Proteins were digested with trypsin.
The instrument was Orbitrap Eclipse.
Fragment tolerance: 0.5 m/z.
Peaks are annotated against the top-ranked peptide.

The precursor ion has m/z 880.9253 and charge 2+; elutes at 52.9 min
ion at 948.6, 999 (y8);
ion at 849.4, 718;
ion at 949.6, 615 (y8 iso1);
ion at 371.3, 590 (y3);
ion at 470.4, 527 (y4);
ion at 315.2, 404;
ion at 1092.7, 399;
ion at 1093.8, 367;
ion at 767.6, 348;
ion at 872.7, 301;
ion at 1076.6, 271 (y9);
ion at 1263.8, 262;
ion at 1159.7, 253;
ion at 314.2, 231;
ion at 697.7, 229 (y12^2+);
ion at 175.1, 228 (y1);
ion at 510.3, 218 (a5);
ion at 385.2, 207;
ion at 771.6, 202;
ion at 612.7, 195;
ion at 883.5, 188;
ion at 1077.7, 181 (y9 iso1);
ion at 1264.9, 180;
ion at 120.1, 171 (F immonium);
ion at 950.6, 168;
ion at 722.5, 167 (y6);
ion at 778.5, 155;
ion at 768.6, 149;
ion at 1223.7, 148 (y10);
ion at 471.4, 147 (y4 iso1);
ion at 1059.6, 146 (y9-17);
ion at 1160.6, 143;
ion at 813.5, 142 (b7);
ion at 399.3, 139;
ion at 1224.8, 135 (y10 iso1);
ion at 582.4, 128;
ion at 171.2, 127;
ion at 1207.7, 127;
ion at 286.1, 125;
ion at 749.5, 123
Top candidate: YGFGLM[Oxidation]QPEHDVPVR (0.99)
Modified residues: oxidation on M6
Formula: C79H117N21O23S
Monoisotopic mass: 1759.8352 Da
Bonds covered: 8 of 14
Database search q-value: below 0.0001
Observed mass: 1759.836 Da